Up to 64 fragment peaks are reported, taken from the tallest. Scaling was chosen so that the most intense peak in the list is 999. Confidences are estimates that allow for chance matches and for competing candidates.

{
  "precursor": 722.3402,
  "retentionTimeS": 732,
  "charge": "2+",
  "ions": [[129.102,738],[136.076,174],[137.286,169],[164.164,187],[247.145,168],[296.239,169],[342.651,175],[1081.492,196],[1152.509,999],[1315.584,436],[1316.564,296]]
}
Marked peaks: y8 at 1081.492; y9 at 1152.509; y10 at 1315.584; immonium Y at 136.076
Top candidate: KYAEYEEDIQR
ID confidence: 90%
Other candidates: none close
Theoretical neutral mass: 1442.6678 Da | Precursor mass error: -1.3 ppm | Cleavages seen: 3 of 10 | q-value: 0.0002 | Taxon: Eubacterium maltosivorans | Observed mass: 1442.666 Da | Order taken from the database: E4-R11

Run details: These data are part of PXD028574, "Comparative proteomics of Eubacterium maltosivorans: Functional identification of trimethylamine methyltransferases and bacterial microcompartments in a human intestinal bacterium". Species sampled: Eubacterium maltosivorans. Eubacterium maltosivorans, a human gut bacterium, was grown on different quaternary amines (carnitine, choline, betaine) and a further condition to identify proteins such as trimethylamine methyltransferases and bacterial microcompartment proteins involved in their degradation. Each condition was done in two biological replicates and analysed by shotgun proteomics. Cell pellets were sonicated, reduced (DTT), denatured (urea), alkylated (acrylamide), cleaned up by PAC on speedbeads, trypsin-digested overnight; peptides analysed by nanoLC-MS/MS on an Orbitrap Exploris 480. Recorded for this sample: material: cells; medium: basal medium with 2.5 g/L peptone and 2.5 g/L yeast extract; time: late exponential phase. Protease used: trypsin. Measured on Orbitrap Exploris 480 (HCD).